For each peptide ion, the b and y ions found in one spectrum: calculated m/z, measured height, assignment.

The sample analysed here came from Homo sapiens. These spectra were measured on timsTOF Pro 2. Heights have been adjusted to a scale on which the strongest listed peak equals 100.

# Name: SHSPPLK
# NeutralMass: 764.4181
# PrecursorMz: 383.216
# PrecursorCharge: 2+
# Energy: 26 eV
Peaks
225.098   100 = b(2)
312.130   38 = b(3)
357.250   36 = y(3)
409.183   74 = b(4)
454.302   38 = y(4)
506.236   80 = b(5)
541.334   79 = y(5)
619.320   67 = b(6)
//

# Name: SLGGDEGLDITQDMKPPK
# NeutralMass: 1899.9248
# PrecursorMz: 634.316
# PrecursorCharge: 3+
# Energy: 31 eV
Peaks
244.166   24 = y(2)
258.145   35 = b(3)
341.218   100 = y(3)
430.193   19 = b(5)
469.313   8 = y(4)
472.747   34 = y(8)(2+)
529.289   44 = y(9)(2+)
559.236   59 = b(6)
586.803   18 = y(10)(2+)
600.354   27 = y(5)
616.257   33 = b(7)
643.345   40 = y(11)(2+)
671.855   37 = y(12)(2+)
715.381   34 = y(6)
729.341   42 = b(8)
736.377   9 = y(13)(2+)
793.890   48 = y(14)(2+)
822.401   56 = y(15)(2+)
843.439   17 = y(7)
844.368   33 = b(9)
850.912   80 = y(16)(2+)
944.487   24 = y(8)
1057.571   17 = y(9)
1172.598   16 = y(10)
//

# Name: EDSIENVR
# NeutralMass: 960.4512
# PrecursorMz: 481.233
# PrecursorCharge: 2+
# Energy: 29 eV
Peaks
245.077   9 = b(2)
274.187   11 = y(2)
332.109   5 = b(3)
388.230   19 = y(3)
517.273   100 = y(4)
630.357   25 = y(5)
717.389   33 = y(6)
832.416   11 = y(7)
//

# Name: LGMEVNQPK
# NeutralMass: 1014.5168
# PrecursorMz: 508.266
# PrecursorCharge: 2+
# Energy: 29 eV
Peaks
244.166   16 = y(2)
302.153   28 = b(3)
372.224   15 = y(3)
431.196   67 = b(4)
486.267   42 = y(4)
530.264   17 = b(5)
585.336   65 = y(5)
644.307   24 = b(6)
714.378   100 = y(6)
772.366   16 = b(7)
845.419   38 = y(7)
902.440   60 = y(8)
//

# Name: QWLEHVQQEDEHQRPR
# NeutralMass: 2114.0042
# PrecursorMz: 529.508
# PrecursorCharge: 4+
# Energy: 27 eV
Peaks
397.203   43 = b(6)(2+)
411.720   25 = y(6)(2+)
469.234   12 = y(7)(2+)
525.262   75 = b(8)(2+)
533.755   50 = y(8)(2+)
557.272   25 = b(4)
597.784   78 = y(9)(2+)
661.813   30 = y(10)(2+)
711.348   100 = y(11)(2+)
//

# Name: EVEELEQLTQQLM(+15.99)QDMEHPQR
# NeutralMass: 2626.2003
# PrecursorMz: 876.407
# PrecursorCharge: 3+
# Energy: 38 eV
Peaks
229.118   51 = b(2)
358.161   44 = b(3)
400.230   76 = y(3)
487.203   22 = b(4)
520.733   80 = y(8)(2+)
537.289   50 = y(4)
594.250   13 = y(9)(2+)
600.288   22 = b(5)
650.792   59 = y(10)(2+)
666.332   10 = y(5)
714.822   76 = y(11)(2+)
729.330   64 = b(6)
778.851   53 = y(12)(2+)
797.372   50 = y(6)
829.375   100 = y(13)(2+)
857.389   47 = b(7)
885.917   55 = y(14)(2+)
912.399   10 = y(7)
949.946   48 = y(15)(2+)
970.473   54 = b(8)
1014.467   39 = y(16)(2+)
1071.009   40 = y(17)(2+)
1071.521   47 = b(9)
1135.531   38 = y(18)(2+)
//

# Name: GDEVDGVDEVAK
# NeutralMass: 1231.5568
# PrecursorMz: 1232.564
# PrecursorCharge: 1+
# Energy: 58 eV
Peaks
302.098   72 = b(3)
317.218   91 = y(3)
401.167   37 = b(4)
446.261   40 = y(4)
516.194   83 = b(5)
561.288   100 = y(5)
573.215   43 = b(6)
660.356   66 = y(6)
672.284   85 = b(7)
717.378   95 = y(7)
787.310   35 = b(8)
832.405   86 = y(8)
916.353   74 = b(9)
931.473   46 = y(9)
1015.421   54 = b(10)
1060.516   35 = y(10)
1086.459   54 = b(11)
//

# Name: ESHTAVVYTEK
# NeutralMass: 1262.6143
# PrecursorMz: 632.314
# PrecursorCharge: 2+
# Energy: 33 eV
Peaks
276.155   43 = y(2)
354.141   56 = b(3)
377.203   83 = y(3)
455.188   31 = b(4)
526.226   100 = b(5)
540.266   58 = y(4)
625.294   69 = b(6)
639.335   86 = y(5)
724.362   33 = b(7)
738.403   67 = y(6)
809.440   96 = y(7)
887.426   35 = b(8)
910.488   95 = y(8)
988.473   23 = b(9)
1047.547   10 = y(9)
1117.516   23 = b(10)
//

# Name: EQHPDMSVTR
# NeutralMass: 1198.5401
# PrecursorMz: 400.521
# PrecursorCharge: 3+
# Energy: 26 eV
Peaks
276.167   17 = y(2)
375.235   55 = y(3)
395.167   8 = b(3)
403.197   15 = y(7)(2+)
413.163   14 = b(7)(2+)
462.267   100 = y(4)
593.308   4 = y(5)
607.247   13 = b(5)
708.334   11 = y(6)
738.288   4 = b(6)
805.387   8 = y(7)
825.320   13 = b(7)
//

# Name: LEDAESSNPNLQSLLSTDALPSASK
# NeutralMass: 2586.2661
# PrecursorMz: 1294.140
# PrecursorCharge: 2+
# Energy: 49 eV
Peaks
234.145   57 = y(2)
392.214   48 = y(4)
429.198   11 = b(4)
489.267   100 = y(5)
558.241   49 = b(5)
602.351   59 = y(6)
645.273   48 = b(6)
673.388   30 = y(7)
732.305   26 = b(7)
788.415   11 = y(8)
846.348   34 = b(8)
976.495   45 = y(10)
1089.579   11 = y(11)
//

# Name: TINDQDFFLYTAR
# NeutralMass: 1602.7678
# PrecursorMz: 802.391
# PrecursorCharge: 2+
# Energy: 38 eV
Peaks
329.182   30 = b(3)
347.204   63 = y(3)
444.209   27 = b(4)
510.267   100 = y(4)
623.351   78 = y(5)
687.294   26 = b(6)
770.420   58 = y(6)
834.363   24 = b(7)
917.488   12 = y(7)
981.431   30 = b(8)
1032.515   30 = y(8)
1094.515   50 = b(9)
1160.573   29 = y(9)
1389.643   12 = y(11)
//

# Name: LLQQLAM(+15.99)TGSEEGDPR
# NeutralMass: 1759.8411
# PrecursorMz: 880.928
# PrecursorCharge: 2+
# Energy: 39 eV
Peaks
272.172   52 = y(2)
444.220   20 = y(4)
483.293   91 = b(4)
573.263   96 = y(5)
596.377   72 = b(5)
789.337   63 = y(7)
846.359   100 = y(8)
947.406   43 = y(9)
1094.442   22 = y(10)
1165.479   52 = y(11)
//

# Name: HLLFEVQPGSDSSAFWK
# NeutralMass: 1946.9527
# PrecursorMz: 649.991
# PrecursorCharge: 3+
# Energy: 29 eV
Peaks
251.150   42 = b(2)
320.676   49 = b(5)(2+)
333.192   46 = y(2)
364.234   57 = b(3)
370.211   60 = b(6)(2+)
480.261   63 = y(3)
511.277   67 = b(9)(2+)
511.303   39 = b(4)
541.251   69 = y(10)(2+)
551.298   33 = y(4)
605.280   45 = y(11)(2+)
638.330   39 = y(5)
640.345   100 = b(5)
725.362   63 = y(6)
739.414   74 = b(6)
840.389   36 = y(7)
867.472   61 = b(7)
901.431   40 = b(16)(2+)
927.421   56 = y(8)
984.442   38 = y(9)
1081.495   56 = y(10)
//

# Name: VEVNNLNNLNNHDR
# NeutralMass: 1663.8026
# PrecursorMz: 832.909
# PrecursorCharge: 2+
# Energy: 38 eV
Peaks
290.146   95 = y(2)
328.187   100 = b(3)
427.205   18 = y(3)
442.230   60 = b(4)
541.248   82 = y(4)
556.273   46 = b(5)
655.291   18 = y(5)
669.357   61 = b(6)
768.375   81 = y(6)
783.400   44 = b(7)
882.418   44 = y(7)
996.461   79 = y(8)
1010.527   35 = b(9)
1223.588   18 = y(10)
//